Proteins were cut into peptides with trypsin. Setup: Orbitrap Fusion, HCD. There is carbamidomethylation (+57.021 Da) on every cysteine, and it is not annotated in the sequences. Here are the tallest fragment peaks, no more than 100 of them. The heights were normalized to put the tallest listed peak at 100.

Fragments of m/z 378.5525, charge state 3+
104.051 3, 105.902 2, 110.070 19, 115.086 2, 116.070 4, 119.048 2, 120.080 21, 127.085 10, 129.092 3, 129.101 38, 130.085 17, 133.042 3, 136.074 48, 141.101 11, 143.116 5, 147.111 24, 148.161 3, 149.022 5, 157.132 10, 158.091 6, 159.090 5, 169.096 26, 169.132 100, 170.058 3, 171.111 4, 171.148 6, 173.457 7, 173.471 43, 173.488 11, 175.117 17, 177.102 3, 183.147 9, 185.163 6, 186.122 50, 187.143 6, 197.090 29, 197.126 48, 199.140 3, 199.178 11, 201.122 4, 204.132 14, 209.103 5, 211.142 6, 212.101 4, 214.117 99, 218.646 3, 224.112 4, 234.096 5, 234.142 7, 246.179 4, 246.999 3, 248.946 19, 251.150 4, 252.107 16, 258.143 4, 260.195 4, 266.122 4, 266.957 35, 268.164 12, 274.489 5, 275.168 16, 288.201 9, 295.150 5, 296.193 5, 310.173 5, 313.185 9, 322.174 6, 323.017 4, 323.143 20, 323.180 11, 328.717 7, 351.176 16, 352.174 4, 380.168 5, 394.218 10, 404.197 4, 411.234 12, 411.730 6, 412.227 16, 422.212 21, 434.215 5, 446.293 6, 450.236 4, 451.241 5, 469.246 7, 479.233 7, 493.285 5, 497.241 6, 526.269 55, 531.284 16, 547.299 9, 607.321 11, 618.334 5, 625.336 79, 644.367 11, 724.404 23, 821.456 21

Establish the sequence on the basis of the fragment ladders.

The uncharged mass of the precursor at m/z 378.5525 (3+) is 1132.636 Da.

Stepping through the y ions from the C-terminus, beginning from water plus a proton (19.018):
y1 147.111: +128.093 = K
y2 204.132: +57.021 = G
y3 275.168: +71.036 = A
y4 412.227: +137.059 = H
y5 469.246: +57.019 = G
y6 526.269: +57.023 = G
y7 625.336: +99.067 = V
y8 724.404: +99.068 = V
y9 821.456: +97.052 = P
End of the y ladder to MH+: 312.19 = a gap consistent with R + R

b ladder (N-terminus first), start = proton (1.007):
b2 214.117: +213.110 = a gap that may be G + R, or N + V (this step gives no order)
b3 313.185: +99.068 = V

From these steps alone: (213.110 Da)VPVVGGHAGK.

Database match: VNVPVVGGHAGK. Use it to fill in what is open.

VN accounts for the 213.110 gap (calc. 213.111).
The peptide's calculated mass is 1132.635 Da.

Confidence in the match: 0.99
Ions assigned: 110.070 [immonium H] | 129.101 [y1-H2O] | 130.085 [y1-NH3] | 147.111 [y1] | 186.122 [a2] | 197.090 [b2-NH3] | 204.132 [y2] | 214.117 [b2] | 252.107 [internal-GGH] | 258.143 [y3-NH3] | 266.122 [internal-GHA] | 274.489 [y9+++] | 275.168 [y3] | 296.193 [internal-VPV] | 313.185 [b3] | 323.143 [internal-GGHA] | 351.176 [internal-VGGH] | 394.218 [y4-H2O] | 411.234 [y9++] | 412.227 [y4] | 469.246 [y5] | 526.269 [y6] | 625.336 [y7] | 724.404 [y8] | 821.456 [y9]